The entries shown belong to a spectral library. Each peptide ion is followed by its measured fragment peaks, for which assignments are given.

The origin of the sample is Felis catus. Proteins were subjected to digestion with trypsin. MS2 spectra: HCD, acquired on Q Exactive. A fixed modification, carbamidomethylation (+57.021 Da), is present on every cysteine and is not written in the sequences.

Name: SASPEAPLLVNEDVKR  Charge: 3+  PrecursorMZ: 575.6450
1182.686 <13> [y(10)]
987.455 <4>
972.536 <11>
903.434 <29>
859.467 <16> [y(7)]
844.391 <4>
798.871 <7>
789.393 <13>
760.394 <26> [y(6)]
740.411 <10> [y(13)(2+)]
694.834 <3>
693.344 <9>
676.308 <100>
646.351 <4> [y(5)]
627.365 <18> [y(11)(2+)]
621.360 <4>
619.286 <29>
611.330 <9>
610.330 <8>
591.844 <20> [y(10)(2+)]
570.267 <32>
569.934 <18>
567.781 <7>
566.777 <4>
564.258 <14>
563.929 <4>
555.927 <15>
550.254 <4>
532.768 <11>
530.282 <10>
508.276 <4>
503.742 <10>
494.281 <19>
493.944 <10> [y(13)(3+)]
448.255 <9>
442.243 <7>
441.678 <6>
432.704 <4>
411.692 <9>
407.206 <12>
402.282 <4> [y(3)]
363.165 <19>
358.210 <7>
347.170 <7>
345.156 <16>
344.240 <4>
341.184 <4>
324.229 <4>
315.130 <7>
314.135 <10>
298.142 <22>
297.120 <26>
296.124 <9>
288.202 <4>
249.160 <4>
249.122 <13>
246.156 <4>
246.108 <8> [b(3)]
244.093 <4>
231.113 <9>
228.135 <9>
227.175 <4>
227.102 <19>
226.120 <4>
221.128 <20>
217.134 <7>
216.098 <9>
215.139 <11>
213.086 <3>
211.144 <8>
201.123 <7>
201.087 <8>
200.139 <21>
199.181 <10>
199.108 <10>
187.144 <29>
186.089 <3>
185.165 <7>
185.092 <10>
183.149 <4>
183.113 <4>
183.076 <14>
176.107 <16>
175.119 <35> [y(1)]
173.128 <7>
173.092 <10>
159.091 <7>
159.077 <40> [b(2)]
157.097 <4>
155.081 <12>
147.113 <12>
136.076 <40>
133.043 <4>
131.082 <36> [a(2)]
130.087 <3>
129.102 <43>
120.081 <65>
110.071 <13>
102.055 <10> [E immonium]
101.071 <12>
Assignment confidence: 0.99